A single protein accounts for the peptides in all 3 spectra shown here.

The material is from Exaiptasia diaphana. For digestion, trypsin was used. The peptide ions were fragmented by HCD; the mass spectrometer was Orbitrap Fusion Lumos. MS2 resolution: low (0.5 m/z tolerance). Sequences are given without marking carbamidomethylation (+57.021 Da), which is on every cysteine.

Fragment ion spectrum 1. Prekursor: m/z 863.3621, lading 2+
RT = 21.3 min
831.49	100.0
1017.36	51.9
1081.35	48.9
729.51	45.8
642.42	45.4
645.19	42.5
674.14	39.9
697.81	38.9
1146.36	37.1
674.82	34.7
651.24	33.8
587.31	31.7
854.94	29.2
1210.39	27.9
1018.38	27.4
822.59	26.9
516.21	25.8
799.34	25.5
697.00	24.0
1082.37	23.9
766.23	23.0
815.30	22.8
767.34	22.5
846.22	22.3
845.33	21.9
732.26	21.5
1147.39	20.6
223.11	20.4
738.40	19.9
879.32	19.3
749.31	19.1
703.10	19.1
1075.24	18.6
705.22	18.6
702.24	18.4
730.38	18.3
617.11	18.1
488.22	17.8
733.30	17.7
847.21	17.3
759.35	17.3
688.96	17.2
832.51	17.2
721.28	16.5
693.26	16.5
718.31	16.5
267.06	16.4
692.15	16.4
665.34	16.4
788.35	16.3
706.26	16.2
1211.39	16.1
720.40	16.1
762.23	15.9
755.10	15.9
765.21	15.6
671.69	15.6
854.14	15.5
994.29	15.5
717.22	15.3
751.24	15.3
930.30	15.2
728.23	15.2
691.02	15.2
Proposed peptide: SYQHESDLDSM(+15.99)QNR (99%)
Fragment ions:
831.49	100.0 unassigned
1017.36	51.9 unassigned
1081.35	48.9 y_9
729.51	45.8 unassigned
642.42	45.4 unassigned
645.19	42.5 b_5
674.14	39.9 y_11²⁺
697.81	38.9 unassigned
1146.36	37.1 unassigned
674.82	34.7 unassigned
651.24	33.8 y_5
587.31	31.7 unassigned
854.94	29.2 unassigned
1210.39	27.9 y_10
1018.38	27.4 unassigned
822.59	26.9 unassigned
516.21	25.8 b_4
799.34	25.5 unassigned
697.00	24.0 unassigned
1082.37	23.9 y_9 M+1
766.23	23.0 y_6
815.30	22.8 unassigned
767.34	22.5 unassigned
846.22	22.3 unassigned
845.33	21.9 unassigned
732.26	21.5 b_6
1147.39	20.6 unassigned
223.11	20.4 a_2
738.40	19.9 y_12²⁺
879.32	19.3 y_7
749.31	19.1 unassigned
703.10	19.1 unassigned
1075.24	18.6 b_9
705.22	18.6 unassigned
702.24	18.4 unassigned
730.38	18.3 unassigned
617.11	18.1 a_5
488.22	17.8 a_4
733.30	17.7 unassigned
847.21	17.3 unassigned
759.35	17.3 unassigned
688.96	17.2 unassigned
832.51	17.2 unassigned
721.28	16.5 unassigned
693.26	16.5 unassigned
718.31	16.5 unassigned
267.06	16.4 unassigned
692.15	16.4 unassigned
665.34	16.4 unassigned
788.35	16.3 unassigned
706.26	16.2 unassigned
1211.39	16.1 y_10 M+1
720.40	16.1 unassigned
762.23	15.9 unassigned
755.10	15.9 unassigned
765.21	15.6 unassigned
671.69	15.6 unassigned
854.14	15.5 parent-H2O²⁺
994.29	15.5 y_8
717.22	15.3 unassigned
751.24	15.3 unassigned
930.30	15.2 unassigned
728.23	15.2 unassigned
691.02	15.2 unassigned

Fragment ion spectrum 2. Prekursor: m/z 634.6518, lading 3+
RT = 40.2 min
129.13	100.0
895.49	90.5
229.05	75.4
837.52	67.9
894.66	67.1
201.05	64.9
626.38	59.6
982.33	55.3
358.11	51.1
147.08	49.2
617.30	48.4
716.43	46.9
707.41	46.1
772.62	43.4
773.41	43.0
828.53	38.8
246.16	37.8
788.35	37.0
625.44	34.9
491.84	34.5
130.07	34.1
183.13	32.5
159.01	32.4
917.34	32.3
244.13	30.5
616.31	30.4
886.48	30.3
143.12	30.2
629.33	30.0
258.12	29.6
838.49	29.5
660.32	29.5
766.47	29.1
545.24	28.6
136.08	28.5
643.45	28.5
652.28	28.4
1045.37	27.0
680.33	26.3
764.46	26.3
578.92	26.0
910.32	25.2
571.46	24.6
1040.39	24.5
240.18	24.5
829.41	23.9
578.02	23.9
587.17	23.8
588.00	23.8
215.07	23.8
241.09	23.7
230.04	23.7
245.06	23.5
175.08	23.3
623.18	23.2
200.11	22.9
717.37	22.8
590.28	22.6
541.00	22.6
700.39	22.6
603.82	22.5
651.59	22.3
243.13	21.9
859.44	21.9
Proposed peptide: LDELEEKQEQDAEVVK (99%)
Fragment ions:
129.13	100.0 y_1-H2O
895.49	90.5 unassigned
229.05	75.4 b_2
837.52	67.9 y_14²⁺
894.66	67.1 unassigned
201.05	64.9 a_2
626.38	59.6 unassigned
982.33	55.3 unassigned
358.11	51.1 b_3
147.08	49.2 y_1
617.30	48.4 unassigned
716.43	46.9 y_12²⁺
707.41	46.1 unassigned
772.62	43.4 unassigned
773.41	43.0 unassigned
828.53	38.8 unassigned
246.16	37.8 y_2
788.35	37.0 y_7
625.44	34.9 unassigned
491.84	34.5 unassigned
130.07	34.1 unassigned
183.13	32.5 unassigned
159.01	32.4 unassigned
917.34	32.3 y_8
244.13	30.5 unassigned
616.31	30.4 unassigned
886.48	30.3 unassigned
143.12	30.2 unassigned
629.33	30.0 unassigned
258.12	29.6 unassigned
838.49	29.5 unassigned
660.32	29.5 y_6
766.47	29.1 unassigned
545.24	28.6 y_5
136.08	28.5 unassigned
643.45	28.5 unassigned
652.28	28.4 y_11²⁺
1045.37	27.0 y_9
680.33	26.3 unassigned
764.46	26.3 unassigned
578.92	26.0 unassigned
910.32	25.2 unassigned
571.46	24.6 unassigned
1040.39	24.5 unassigned
240.18	24.5 unassigned
829.41	23.9 unassigned
578.02	23.9 unassigned
587.17	23.8 y_10²⁺
588.00	23.8 unassigned
215.07	23.8 unassigned
241.09	23.7 unassigned
230.04	23.7 unassigned
245.06	23.5 unassigned
175.08	23.3 unassigned
623.18	23.2 unassigned
200.11	22.9 unassigned
717.37	22.8 unassigned
590.28	22.6 unassigned
541.00	22.6 unassigned
700.39	22.6 unassigned
603.82	22.5 unassigned
651.59	22.3 unassigned
243.13	21.9 unassigned
859.44	21.9 unassigned

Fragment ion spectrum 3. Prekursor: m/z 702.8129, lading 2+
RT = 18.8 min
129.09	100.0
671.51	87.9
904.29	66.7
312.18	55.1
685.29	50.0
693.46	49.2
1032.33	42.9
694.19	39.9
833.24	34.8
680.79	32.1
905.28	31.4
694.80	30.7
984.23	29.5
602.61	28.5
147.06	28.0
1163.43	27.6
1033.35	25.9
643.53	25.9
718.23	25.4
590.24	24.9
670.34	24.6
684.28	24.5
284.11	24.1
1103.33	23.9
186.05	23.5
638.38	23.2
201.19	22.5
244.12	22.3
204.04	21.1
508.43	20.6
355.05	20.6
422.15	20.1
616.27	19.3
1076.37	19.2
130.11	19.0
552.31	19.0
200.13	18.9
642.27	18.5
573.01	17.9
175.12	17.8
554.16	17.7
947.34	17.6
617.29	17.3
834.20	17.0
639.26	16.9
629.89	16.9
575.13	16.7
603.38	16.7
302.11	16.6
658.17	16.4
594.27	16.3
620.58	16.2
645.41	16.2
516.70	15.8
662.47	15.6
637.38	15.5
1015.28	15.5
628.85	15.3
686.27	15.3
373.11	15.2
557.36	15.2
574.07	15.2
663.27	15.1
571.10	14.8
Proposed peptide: EATAQADQYDHR (99%)
Fragment ions:
129.09	100.0 unassigned
671.51	87.9 unassigned
904.29	66.7 y_7
312.18	55.1 y_2
685.29	50.0 unassigned
693.46	49.2 parent-H2O²⁺
1032.33	42.9 y_8
694.19	39.9 unassigned
833.24	34.8 y_6
680.79	32.1 unassigned
905.28	31.4 y_7 M+1
694.80	30.7 unassigned
984.23	29.5 unassigned
602.61	28.5 unassigned
147.06	28.0 unassigned
1163.43	27.6 unassigned
1033.35	25.9 y_8 M+1
643.53	25.9 unassigned
718.23	25.4 y_5
590.24	24.9 y_4
670.34	24.6 unassigned
684.28	24.5 unassigned
284.11	24.1 b_3-H2O
1103.33	23.9 y_9
186.05	23.5 unassigned
638.38	23.2 y_11²⁺
201.19	22.5 unassigned
244.12	22.3 unassigned
204.04	21.1 unassigned
508.43	20.6 unassigned
355.05	20.6 b_4-H2O
422.15	20.1 unassigned
616.27	19.3 unassigned
1076.37	19.2 b_10-NH3
130.11	19.0 unassigned
552.31	19.0 y_9²⁺
200.13	18.9 unassigned
642.27	18.5 unassigned
573.01	17.9 unassigned
175.12	17.8 y_1
554.16	17.7 b_6-H2O
947.34	17.6 unassigned
617.29	17.3 unassigned
834.20	17.0 y_6 M+1
639.26	16.9 unassigned
629.89	16.9 unassigned
575.13	16.7 unassigned
603.38	16.7 unassigned
302.11	16.6 b_3
658.17	16.4 unassigned
594.27	16.3 unassigned
620.58	16.2 unassigned
645.41	16.2 unassigned
516.70	15.8 y_8²⁺
662.47	15.6 unassigned
637.38	15.5 unassigned
1015.28	15.5 unassigned
628.85	15.3 unassigned
686.27	15.3 unassigned
373.11	15.2 b_4
557.36	15.2 unassigned
574.07	15.2 unassigned
663.27	15.1 unassigned
571.10	14.8 unassigned

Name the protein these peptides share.
Tropomyosin (A0A913WTM8).

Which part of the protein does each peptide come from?
SYQHESDLDSMQNR (44-57), LDELEEKQEQDAEVVK (79-94), EATAQADQYDHR (116-127).

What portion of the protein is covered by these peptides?
42 of the 252 residues, or 17%.